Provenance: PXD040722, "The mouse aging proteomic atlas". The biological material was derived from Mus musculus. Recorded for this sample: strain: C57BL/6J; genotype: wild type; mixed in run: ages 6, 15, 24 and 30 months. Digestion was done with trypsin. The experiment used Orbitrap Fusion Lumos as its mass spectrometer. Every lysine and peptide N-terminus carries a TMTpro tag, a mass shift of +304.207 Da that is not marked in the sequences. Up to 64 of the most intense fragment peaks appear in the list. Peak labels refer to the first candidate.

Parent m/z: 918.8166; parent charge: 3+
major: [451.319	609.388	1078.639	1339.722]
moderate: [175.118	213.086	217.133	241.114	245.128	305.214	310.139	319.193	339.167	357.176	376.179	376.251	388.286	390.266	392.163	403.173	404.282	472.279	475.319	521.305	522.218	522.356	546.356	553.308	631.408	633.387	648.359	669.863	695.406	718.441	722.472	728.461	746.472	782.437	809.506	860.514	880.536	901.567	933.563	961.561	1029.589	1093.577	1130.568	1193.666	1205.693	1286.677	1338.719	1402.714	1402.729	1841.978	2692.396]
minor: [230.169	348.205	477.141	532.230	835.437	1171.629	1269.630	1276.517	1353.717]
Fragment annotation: 451.319: y1, 695.406: y3, 348.205: y3 2+, 782.437: y4, 1093.577: y7, 1402.714: y10, 376.251: b1, 475.319: b2, 546.356: b3, 633.387: b4, 746.472: b5, 860.514: b6, 961.561: b7, 631.408: y3-CH4SO, 718.441: y4-CH4SO, 1029.589: y7-CH4SO, 1338.719: y10-CH4SO, 728.461: b5-H2O, 933.563: a7, 310.139: int. PPD, 392.163: int. PFM(+15.99), 522.218: int. PPDPD, 305.214: cleaved tag
Top candidate: AVASLNTPFM(+15.99)PPDPDVSPM(+15.99)K (0.99)
Explained intensity: 42%
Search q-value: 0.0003
Protein: Bifunctional epoxide hydrolase 2 (Ephx2, P34914)
Position in protein: 352-371
Organism: Mus musculus
Measured neutral mass: 2753.428 Da